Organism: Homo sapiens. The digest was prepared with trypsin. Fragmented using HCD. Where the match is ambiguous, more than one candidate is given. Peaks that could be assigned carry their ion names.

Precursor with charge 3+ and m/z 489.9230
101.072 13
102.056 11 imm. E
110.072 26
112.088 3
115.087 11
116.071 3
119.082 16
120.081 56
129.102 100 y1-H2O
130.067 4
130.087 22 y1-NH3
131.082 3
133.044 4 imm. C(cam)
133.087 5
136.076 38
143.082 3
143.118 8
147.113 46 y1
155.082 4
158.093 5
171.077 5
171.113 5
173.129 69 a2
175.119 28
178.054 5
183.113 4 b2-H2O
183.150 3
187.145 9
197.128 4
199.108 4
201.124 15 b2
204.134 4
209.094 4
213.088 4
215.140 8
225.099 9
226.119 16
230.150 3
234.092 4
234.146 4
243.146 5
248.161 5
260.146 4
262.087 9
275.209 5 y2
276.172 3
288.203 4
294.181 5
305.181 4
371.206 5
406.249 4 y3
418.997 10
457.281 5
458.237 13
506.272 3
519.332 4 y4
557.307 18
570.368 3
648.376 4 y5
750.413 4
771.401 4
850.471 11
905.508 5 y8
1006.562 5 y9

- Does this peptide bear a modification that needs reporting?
  Yes; carbamidomethylation on C4.

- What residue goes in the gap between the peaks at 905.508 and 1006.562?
  The gap amounts to 101.054; the matching residue is threonine (T) at residue mass 101.048.

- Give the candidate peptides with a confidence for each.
    SLTC(cam)TSAVEIMKK | high, 99%

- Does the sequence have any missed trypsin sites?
  1 left uncut: after K12.

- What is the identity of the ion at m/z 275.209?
  Identity of m/z 275.209: y2 - the last 2 residues (KK), charge 1+.

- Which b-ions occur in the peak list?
  b2.